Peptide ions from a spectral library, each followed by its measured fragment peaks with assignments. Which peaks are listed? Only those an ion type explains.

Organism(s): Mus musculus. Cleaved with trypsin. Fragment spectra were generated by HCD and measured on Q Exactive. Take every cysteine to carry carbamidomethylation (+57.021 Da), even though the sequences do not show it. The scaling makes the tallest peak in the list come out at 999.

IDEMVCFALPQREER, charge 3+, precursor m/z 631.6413
175.119 : 143 "y1"
201.124 : 558 "a2"
229.119 : 290 "b2"
245.077 : 70 "int DE"
304.162 : 194 "y2"
330.166 : 148 "a3"
358.163 : 230 "b3"
379.143 : 62 "int CFA"
407.714 : 116 "y6++"
464.252 : 39 "y7++"
499.774 : 44 "y8++"
573.310 : 155 "y9++"
653.325 : 547 "y10++"
702.857 : 552 "y11++"
768.375 : 400 "y12++"
797.393 : 179 "y6-NH3"
823.896 : 106 "y13-H2O++"
832.899 : 692 "y13++"
890.411 : 999 "y14++"
1288.629 : 61 "y10-NH3"
Certainty: 0.99

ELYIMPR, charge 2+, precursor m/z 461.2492
70.066 : 154 "P immonium"
84.045 : 61 "E-H2O immonium"
86.097 : 999 "L/I immonium"
102.056 : 66 "a1"
104.053 : 25 "M immonium"
136.076 : 554 "Y immonium"
175.120 : 103 "y1"
215.139 : 348 "a2"
225.124 : 52 "b2-H2O"
243.134 : 77 "b2"
249.160 : 125 "int LY-CO"
255.145 : 67 "y2-NH3"
272.172 : 171 "y2"
277.155 : 26 "int LY"
331.669 : 16 "y5-NH3++"
403.212 : 363 "y3"
516.297 : 269 "y4"
679.358 : 277 "y5"
Certainty: 0.99

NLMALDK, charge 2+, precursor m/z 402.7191
84.082 : 166 "K-NH3 immonium"
86.097 : 851 "L/I immonium"
87.056 : 190 "a1"
88.040 : 384 "D immonium"
104.053 : 157 "M immonium"
129.102 : 334 "y1-H2O"
130.086 : 147 "y1-NH3"
147.113 : 264 "y1"
175.090 : 45 "int MA-CO"
200.139 : 999 "a2"
203.085 : 141 "int MA"
228.134 : 146 "b2"
244.129 : 62 "y2-H2O"
262.140 : 384 "y2"
316.169 : 45 "int LMA"
359.177 : 34 "b3"
375.222 : 144 "y3"
431.196 : 62 "int MALD"
446.261 : 287 "y4"
577.302 : 360 "y5"
690.379 : 39 "y6"
Certainty: 0.99

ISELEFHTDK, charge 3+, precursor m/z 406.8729
86.097 : 999 "L/I immonium"
102.055 : 38 "E immonium"
110.072 : 126 "H immonium"
120.081 : 206 "F immonium"
129.103 : 85 "y1-H2O"
130.087 : 68 "y1-NH3"
147.113 : 97 "y1"
173.128 : 45 "a2"
183.113 : 14 "b2-H2O"
189.087 : 168 "int SE-CO"
201.123 : 88 "b2"
215.139 : 85 "int EL-CO"
217.082 : 163 "int SE"
239.113 : 14 "int HT"
243.134 : 35 "int EL"
262.140 : 15 "y2"
285.134 : 16 "int FH"
330.165 : 17 "b3"
363.185 : 41 "y3"
386.181 : 15 "int FHT"
436.219 : 16 "y7-H2O++"
445.225 : 33 "y7++"
482.233 : 14 "y4-H2O"
500.242 : 60 "y4"
500.737 : 17 "y8-H2O++"
553.264 : 34 "y9++"
629.297 : 17 "y5-H2O"
647.304 : 58 "y5"
758.342 : 28 "y6-H2O"
776.357 : 68 "y6"
889.442 : 98 "y7"
Certainty: 0.99

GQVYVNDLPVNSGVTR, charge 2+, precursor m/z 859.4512
136.076 : 64 "Y immonium"
169.062 : 48 "b2-NH3"
175.119 : 37 "y1"
186.087 : 471 "b2"
235.144 : 70 "int VY-CO"
263.139 : 139 "int VY"
285.156 : 348 "b3"
448.217 : 61 "b4"
519.292 : 59 "y5"
547.288 : 37 "b5"
829.453 : 999 "y8"
942.537 : 380 "y9"
1057.565 : 165 "y10"
1171.606 : 543 "y11"
1270.682 : 320 "y12"
1433.732 : 220 "y13"
Certainty: 0.99